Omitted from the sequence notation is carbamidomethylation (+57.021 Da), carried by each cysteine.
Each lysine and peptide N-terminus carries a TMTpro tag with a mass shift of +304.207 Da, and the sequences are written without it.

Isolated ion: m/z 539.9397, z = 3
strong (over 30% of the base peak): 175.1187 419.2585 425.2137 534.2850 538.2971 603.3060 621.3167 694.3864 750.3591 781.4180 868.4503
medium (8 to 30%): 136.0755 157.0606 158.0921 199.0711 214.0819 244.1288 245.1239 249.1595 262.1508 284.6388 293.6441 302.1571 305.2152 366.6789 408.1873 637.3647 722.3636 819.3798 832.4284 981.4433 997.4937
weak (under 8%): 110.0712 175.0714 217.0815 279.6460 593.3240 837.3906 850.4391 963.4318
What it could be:
* NDSESSGVLYSR, probability 0.99
Elemental formula: C61[13C]7H109N17[15N]2O26; Intensity explained: 91%; Bonds covered: 11 of 11; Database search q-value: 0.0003; Source protein: Cytokine receptor-like factor 3 (CRLF3, Q8IUI8); Position in protein: 296-307; Stretches of unproven order: none
Identified fragments:
* 175.1187 = y1 +R
* 262.1508 = y2 +S
* 425.2137 = y3 +Y
* 538.2971 = y4 +L
* 637.3647 = y5 +V
* 694.3864 = y6 +G
* 781.4180 = y7 +S
* 868.4503 = y8 +S
* 997.4937 = y9 +E
* 419.2585 = b1 +N
* 534.2850 = b2 +D
* 621.3167 = b3 +S
* 750.3591 = b4 +E
* 837.3906 = b5 +S
* 981.4433 = b7 +SG
* 158.0921 = y1-NH3
* 245.1239 = y2-NH3
* 408.1873 = y3-NH3
* 850.4391 = y8-H2O
* 603.3060 = b3-H2O
* 819.3798 = b5-H2O
* 963.4318 = b7-H2O
* 593.3240 = a3
* 722.3636 = a4
* 157.0606 = int SS-H2O
* 175.0714 = int SS
* 199.0711 = int SE-H2O
* 217.0815 = int SE
* 244.1288 = int SGV
* 136.0755 = Y immonium
* 305.2152 = cleaved tag

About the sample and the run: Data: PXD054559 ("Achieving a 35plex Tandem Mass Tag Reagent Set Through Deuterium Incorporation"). Sample source (organism): Homo sapiens. Proteins were subjected to digestion with trypsin. Fragmentation | HCD.